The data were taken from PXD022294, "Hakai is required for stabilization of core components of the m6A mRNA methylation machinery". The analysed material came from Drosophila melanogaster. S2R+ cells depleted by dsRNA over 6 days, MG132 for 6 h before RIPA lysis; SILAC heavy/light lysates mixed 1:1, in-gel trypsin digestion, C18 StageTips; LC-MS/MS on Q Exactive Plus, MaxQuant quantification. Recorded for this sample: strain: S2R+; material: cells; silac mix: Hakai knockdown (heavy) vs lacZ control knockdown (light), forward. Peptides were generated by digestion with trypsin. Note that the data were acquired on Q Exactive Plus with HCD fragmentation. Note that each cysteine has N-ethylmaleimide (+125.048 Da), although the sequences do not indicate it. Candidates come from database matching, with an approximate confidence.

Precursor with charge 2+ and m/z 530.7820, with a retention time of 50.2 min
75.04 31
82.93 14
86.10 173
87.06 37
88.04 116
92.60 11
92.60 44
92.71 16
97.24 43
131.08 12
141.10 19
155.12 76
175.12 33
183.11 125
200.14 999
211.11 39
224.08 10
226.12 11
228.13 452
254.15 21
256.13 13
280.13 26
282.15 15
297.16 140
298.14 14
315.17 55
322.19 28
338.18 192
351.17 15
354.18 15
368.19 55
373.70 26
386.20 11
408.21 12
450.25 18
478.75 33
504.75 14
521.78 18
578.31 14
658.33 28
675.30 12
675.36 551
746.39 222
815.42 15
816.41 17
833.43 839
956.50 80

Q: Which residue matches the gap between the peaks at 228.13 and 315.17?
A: The difference is 87.04, which corresponds to serine (S), residue mass 87.03.

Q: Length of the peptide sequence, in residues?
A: 9 residues in total.

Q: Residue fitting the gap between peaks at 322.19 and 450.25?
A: Here the gap is 128.06, a match for glutamine (Q) with its residue mass of 128.06.

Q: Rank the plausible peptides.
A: NLSAPQQFR
ID confidence: 99%
Lower-ranked matches: none

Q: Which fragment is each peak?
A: 86.10 -> immonium L/I | 87.06 -> a1 | 175.12 -> y1 | 200.14 -> a2 | 211.11 -> b2-NH3 | 226.12 -> int PQ | 228.13 -> b2 | 256.13 -> int SAP | 297.16 -> b3-H2O | 298.14 -> b3-NH3 | 315.17 -> b3 | 322.19 -> y2 | 338.18 -> y5 2+ | 354.18 -> int PQQ | 368.19 -> b4-H2O | 373.70 -> y6 2+ | 386.20 -> b4 | 408.21 -> y7-H2O 2+ | 450.25 -> y3 | 521.78 -> precursor-H2O 2+ | 578.31 -> y4 | 658.33 -> y5-NH3 | 675.36 -> y5 | 746.39 -> y6 | 815.42 -> y7-H2O | 816.41 -> y7-NH3 | 833.43 -> y7

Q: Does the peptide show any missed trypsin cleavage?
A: Missed cleavages: none.